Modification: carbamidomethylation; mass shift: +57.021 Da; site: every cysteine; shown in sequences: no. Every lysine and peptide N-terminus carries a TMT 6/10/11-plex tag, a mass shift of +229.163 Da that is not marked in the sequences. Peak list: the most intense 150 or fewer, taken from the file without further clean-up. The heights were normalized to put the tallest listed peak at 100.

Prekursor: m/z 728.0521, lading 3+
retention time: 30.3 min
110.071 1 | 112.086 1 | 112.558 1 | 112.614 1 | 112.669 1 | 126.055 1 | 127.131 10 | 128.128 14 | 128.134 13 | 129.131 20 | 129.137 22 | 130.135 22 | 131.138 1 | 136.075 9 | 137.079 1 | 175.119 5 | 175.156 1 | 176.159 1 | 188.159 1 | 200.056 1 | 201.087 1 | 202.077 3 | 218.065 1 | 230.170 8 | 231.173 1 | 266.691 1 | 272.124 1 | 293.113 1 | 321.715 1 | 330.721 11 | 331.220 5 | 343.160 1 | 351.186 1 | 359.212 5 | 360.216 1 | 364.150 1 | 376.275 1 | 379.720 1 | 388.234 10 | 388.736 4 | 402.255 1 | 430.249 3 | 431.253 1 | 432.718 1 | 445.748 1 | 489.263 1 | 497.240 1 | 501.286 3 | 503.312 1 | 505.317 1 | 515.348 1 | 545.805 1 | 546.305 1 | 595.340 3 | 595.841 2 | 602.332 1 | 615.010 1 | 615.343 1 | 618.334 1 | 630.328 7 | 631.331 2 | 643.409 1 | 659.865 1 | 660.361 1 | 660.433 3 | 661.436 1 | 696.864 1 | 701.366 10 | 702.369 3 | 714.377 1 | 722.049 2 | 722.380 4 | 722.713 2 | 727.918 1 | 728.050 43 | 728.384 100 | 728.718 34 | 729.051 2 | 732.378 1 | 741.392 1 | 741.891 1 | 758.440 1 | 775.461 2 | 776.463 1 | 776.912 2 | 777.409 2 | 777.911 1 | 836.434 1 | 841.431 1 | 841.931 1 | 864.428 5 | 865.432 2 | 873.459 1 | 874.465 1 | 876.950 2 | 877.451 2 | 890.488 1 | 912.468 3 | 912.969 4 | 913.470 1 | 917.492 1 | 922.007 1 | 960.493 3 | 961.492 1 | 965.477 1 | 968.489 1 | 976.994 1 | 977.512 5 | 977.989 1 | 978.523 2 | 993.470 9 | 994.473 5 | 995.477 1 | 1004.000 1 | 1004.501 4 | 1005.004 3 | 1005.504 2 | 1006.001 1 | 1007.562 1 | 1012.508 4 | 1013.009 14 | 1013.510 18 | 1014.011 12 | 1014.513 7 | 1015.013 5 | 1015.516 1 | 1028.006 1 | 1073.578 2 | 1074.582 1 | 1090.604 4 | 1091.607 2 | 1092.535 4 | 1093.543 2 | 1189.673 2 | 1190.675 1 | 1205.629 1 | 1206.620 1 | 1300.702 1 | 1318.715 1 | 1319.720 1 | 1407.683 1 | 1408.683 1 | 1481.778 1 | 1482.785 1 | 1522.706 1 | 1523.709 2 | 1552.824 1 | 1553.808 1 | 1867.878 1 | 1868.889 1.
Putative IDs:
1. EAAEAYEVLSDDQKR, 99%
Theoretical neutral mass: 2181.1319 Da | Cleavages seen: 14 of 14 | Measured neutral mass: 2181.134 Da | Residues whose order the peaks leave open: none
Peak labels: 175.119 y1 +R, 266.691 y2++ +K, 660.433 y3 +Q, 330.721 y3++, 775.461 y4 +D, 388.234 y4++, 890.488 y5 +D, 445.748 y5++, 977.512 y6 +S, 489.263 y6++, 1090.604 y7 +L, 545.805 y7++, 1189.673 y8 +V, 595.340 y8++, 1318.715 y9 +E, 659.865 y9++, 1481.778 y10 +Y, 741.392 y10++, 1552.824 y11 +A, 776.912 y11++, 841.431 y12++ +E, 876.950 y13++ +A, 912.468 y14++ +A, 359.212 b1 +E, 430.249 b2 +A, 501.286 b3 +A, 630.328 b4 +E, 701.366 b5 +A, 864.428 b6 +Y, 993.470 b7 +E, 1092.535 b8 +V, 1205.629 b9 +L, 1407.683 b11 +SD, 1522.706 b12 +D, 515.348 y2-NH3, 643.409 y3-NH3, 758.440 y4-NH3, 379.720 y4-NH3++, 873.459 y5-NH3, 960.493 y6-NH3, 1073.578 y7-NH3, 1300.702 y9-H2O, 402.255 a2, 602.332 a4, 836.434 a6, 965.477 a7, 722.049 precursor-H2O+++, 722.380 precursor-NH3+++, 728.050 precursor+++, 201.087 AE internal, 272.124 AAE internal, 293.113 YE internal, 343.160 AAEA internal, 364.150 EAY internal, 112.086 Imm-R-NH3, 136.075 Imm-Y, 230.170 cleaved tag, 127.131 tag reporter, 128.128 tag reporter, 128.134 tag reporter, 129.131 tag reporter, 129.137 tag reporter, 130.135 tag reporter, 131.138 tag reporter, 137.079 Imm-Y M+1, 231.173 cleaved tag M+1, 331.220 y3++ M+1, 360.216 b1 M+1, 388.736 y4++ M+1, 431.253 b2 M+1, 546.305 y7++ M+1, 595.841 y8++ M+1, 631.331 b4 M+1, 660.361 y9++ M+1, 661.436 y3 M+1, 702.369 b5 M+1, 722.713 precursor-NH3+++ M+1, 728.384 precursor+++ M+1, 728.718 precursor+++ M+2, 729.051 precursor+++ M+3, 741.891 y10++ M+1, 776.463 y4 M+1, 777.409 y11++ M+1, 777.911 y11++ M+2, 841.931 y12++ M+1, 865.432 b6 M+1, 874.465 y5-NH3 M+1, 877.451 y13++ M+1, 912.969 y14++ M+1, 913.470 y14++ M+2, 961.492 y6-NH3 M+1, 978.523 y6 M+1, 994.473 b7 M+1, 995.477 b7 M+2, 1074.582 y7-NH3 M+1, 1091.607 y7 M+1, 1093.543 b8 M+1, 1190.675 y8 M+1, 1319.720 y9 M+1, 1408.683 b11 M+1, 1482.785 y10 M+1, 1523.709 b12 M+1

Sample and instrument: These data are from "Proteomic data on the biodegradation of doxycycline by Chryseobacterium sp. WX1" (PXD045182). organism=Chryseobacterium sp. P567. Conditions of this sample: strain: WX1; material: cells; time: 24 h; medium: doxycycline degradation medium. Digestion was done with trypsin. Recorded with HCD fragmentation (instrument: Orbitrap Exploris 480).